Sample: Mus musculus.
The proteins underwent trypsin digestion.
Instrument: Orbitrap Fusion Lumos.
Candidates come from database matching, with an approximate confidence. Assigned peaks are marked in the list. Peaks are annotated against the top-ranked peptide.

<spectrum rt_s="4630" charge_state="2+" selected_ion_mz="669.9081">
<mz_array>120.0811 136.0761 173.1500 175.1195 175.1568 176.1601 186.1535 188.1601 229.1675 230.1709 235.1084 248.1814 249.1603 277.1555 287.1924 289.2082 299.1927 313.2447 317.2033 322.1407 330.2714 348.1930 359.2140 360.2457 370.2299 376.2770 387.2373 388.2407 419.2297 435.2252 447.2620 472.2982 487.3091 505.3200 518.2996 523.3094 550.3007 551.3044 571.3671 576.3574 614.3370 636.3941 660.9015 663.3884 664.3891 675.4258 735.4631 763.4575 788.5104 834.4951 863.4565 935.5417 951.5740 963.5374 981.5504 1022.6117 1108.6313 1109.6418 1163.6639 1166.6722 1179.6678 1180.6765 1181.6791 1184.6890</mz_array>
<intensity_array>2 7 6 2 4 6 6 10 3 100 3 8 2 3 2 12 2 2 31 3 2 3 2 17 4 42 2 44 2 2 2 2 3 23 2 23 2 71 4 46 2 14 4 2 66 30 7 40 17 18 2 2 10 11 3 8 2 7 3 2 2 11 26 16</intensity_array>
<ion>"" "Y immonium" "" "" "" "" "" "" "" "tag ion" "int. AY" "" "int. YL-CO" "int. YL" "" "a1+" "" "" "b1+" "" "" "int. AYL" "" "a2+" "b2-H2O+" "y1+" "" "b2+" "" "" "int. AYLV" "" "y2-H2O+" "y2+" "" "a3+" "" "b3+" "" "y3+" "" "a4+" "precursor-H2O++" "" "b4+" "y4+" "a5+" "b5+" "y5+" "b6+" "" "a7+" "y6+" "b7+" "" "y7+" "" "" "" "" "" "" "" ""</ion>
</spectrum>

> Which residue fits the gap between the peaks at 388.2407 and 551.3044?
The residue mass of tyrosine (Y) is 163.0633, which matches the gap of 163.0637.

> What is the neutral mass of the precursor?
In daltons, 1337.802, from (m/z − 1.00728) × 2.

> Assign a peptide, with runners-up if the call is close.
[+229.1629]-SAYLVAEK[+229.1629]
Confidence: confident, 99%

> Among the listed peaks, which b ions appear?
b1, b2, b3, b4, b5, b6 and b7.

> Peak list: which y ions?
y1, y2, y3, y4, y5, y6 and y7.

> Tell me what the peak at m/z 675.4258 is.
Peak m/z 675.4258 -> y4+: the last 4 residues (VAEK), charge 1+.

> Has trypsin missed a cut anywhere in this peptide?
None present.